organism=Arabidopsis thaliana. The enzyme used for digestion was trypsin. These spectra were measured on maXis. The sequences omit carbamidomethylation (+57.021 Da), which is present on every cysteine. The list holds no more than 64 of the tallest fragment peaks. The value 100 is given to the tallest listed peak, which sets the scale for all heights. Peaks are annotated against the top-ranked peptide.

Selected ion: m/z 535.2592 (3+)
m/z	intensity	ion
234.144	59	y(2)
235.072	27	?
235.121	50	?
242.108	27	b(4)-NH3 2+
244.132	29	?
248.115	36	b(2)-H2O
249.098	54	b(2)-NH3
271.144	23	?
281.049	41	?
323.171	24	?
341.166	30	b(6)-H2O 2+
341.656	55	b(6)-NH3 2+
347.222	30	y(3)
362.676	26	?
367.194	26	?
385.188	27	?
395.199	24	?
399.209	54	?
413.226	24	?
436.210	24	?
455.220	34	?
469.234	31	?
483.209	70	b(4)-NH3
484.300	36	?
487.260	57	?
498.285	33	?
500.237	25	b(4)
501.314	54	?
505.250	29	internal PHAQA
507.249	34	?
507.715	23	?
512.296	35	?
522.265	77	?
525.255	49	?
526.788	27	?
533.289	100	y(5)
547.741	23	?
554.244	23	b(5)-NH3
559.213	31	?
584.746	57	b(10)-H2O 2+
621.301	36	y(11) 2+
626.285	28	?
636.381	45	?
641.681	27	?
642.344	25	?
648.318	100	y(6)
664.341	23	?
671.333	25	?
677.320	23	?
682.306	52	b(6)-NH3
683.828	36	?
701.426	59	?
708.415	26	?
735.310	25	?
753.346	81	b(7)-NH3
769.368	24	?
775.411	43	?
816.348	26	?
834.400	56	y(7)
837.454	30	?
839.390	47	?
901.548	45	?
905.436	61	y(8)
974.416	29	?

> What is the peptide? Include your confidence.
1. QHPHAQAWDDALSK (prob. 99%)

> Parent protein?
Phosphomethylpyrimidine synthase, chloroplastic (THIC, O82392), residues 518 to 531; number of other genes with the same peptide: 3.

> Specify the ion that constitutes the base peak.
The peak at m/z 533.289 belongs to y(5), i.e. the last 5 residues (DALSK), charge 1+.

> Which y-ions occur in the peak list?
y2, y3, y5, y6, y7, y8 and y11.

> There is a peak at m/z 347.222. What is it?
The peak at m/z 347.222 comes from y(3), that is, the last 3 residues (LSK), charge 1+.